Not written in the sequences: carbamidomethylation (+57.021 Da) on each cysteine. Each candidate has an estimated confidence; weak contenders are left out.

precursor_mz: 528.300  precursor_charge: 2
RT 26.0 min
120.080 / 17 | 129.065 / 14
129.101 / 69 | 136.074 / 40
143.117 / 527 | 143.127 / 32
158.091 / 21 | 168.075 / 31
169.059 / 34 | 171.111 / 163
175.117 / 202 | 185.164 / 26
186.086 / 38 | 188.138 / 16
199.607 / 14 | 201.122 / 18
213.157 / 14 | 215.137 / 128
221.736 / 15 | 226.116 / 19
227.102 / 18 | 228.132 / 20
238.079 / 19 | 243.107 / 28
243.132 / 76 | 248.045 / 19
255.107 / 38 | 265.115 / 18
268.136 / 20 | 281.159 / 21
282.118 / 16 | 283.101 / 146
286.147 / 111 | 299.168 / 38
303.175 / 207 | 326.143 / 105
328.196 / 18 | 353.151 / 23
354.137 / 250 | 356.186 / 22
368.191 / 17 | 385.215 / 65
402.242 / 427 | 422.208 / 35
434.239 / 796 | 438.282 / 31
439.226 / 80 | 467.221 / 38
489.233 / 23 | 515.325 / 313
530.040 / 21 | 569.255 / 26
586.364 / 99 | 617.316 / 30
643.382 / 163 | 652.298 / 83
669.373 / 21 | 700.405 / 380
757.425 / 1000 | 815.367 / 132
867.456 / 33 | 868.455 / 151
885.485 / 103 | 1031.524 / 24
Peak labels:
- y1 +R, 175.117
- y2 +Q, 303.175
- y3 +V, 402.242
- y4 +I, 515.325
- y5 +A, 586.364
- y6 +G, 643.382
- y7 +G, 700.405
- y8 +G, 757.425
- y9 +Q, 885.485
- b2 +GI, 171.111
- b3 +Q, 299.168
- b4 +G, 356.186
- y1-NH3, 158.091
- y2-NH3, 286.147
- y3-NH3, 385.215
- y9-NH3, 868.455
- b3-H2O, 281.159
- a2, 143.117
- a4, 328.196
- int GA, 129.065
- int IV-CO, 185.164
- int QG, 186.086
- int IV, 213.157
- int VQ, 228.132
- int QGG, 243.107
Candidates, best first:
* GIQGGGAIVQR (secure, 99%)
PTMs: none
Chemical formula: C44H78N16O14
Calculated monoisotopic mass: 1054.5883 Da
Intensity explained: 62%
Bonds covered: 9 of 10
Source protein: Aryl hydrocarbon receptor nuclear translocator (ARNT, P27540)
Taxon: Homo sapiens
Precursor neutral mass: 1054.585 Da

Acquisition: Sample: Homo sapiens. Fragmentation technique: HCD.